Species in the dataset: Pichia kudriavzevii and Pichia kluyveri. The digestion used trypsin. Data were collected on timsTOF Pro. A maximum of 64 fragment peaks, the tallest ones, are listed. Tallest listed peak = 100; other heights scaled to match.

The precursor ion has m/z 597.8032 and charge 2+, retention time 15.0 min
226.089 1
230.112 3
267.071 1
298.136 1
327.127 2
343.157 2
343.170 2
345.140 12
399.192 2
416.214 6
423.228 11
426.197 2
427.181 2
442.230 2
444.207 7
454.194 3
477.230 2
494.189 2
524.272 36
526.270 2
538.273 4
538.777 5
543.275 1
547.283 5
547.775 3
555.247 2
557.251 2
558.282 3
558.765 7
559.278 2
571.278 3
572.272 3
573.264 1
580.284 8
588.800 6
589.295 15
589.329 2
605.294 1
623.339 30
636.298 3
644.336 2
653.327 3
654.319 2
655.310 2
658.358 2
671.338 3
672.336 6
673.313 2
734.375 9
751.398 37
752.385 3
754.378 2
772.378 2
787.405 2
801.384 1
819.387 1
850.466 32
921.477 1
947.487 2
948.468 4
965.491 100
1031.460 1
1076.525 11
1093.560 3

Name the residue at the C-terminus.
Lysine, i.e. K.

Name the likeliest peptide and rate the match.
TQDVQVTFEK
Certainty: 99%

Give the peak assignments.
| m/z | ion |
|---|---|
| 230.112 | b2 |
| 327.127 | b3-18 |
| 345.140 | b3 |
| 416.214 | a4 |
| 423.228 | y3 |
| 426.197 | b4-18 |
| 427.181 | b4-17 |
| 442.230 | internal DVQV |
| 444.207 | b4 |
| 524.272 | y4 |
| 538.273 | y9-18^2 |
| 538.777 | y9-17^2 |
| 547.283 | y9^2 |
| 555.247 | b5-17 |
| 572.272 | b5 |
| 588.800 | p-18^2 |
| 589.295 | p-17^2 |
| 623.339 | y5 |
| 653.327 | b6-18 |
| 654.319 | b6-17 |
| 671.338 | b6 |
| 734.375 | y6-17 |
| 751.398 | y6 |
| 754.378 | b7-18 |
| 772.378 | b7 |
| 850.466 | y7 |
| 947.487 | y8-18 |
| 948.468 | y8-17 |
| 965.491 | y8 |
| 1031.460 | b9-17 |
| 1076.525 | y9-17 |
| 1093.560 | y9 |

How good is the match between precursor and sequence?
By calculation the m/z is 597.8037, which means an error of -0.8 ppm.

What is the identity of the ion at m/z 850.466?
The ion y7 accounts for m/z 850.466: the last 7 residues (VQVTFEK), charge 1+.

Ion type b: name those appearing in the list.
b2, b3, b4, b5, b6 and b7.

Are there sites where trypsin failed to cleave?
The peptide contains none.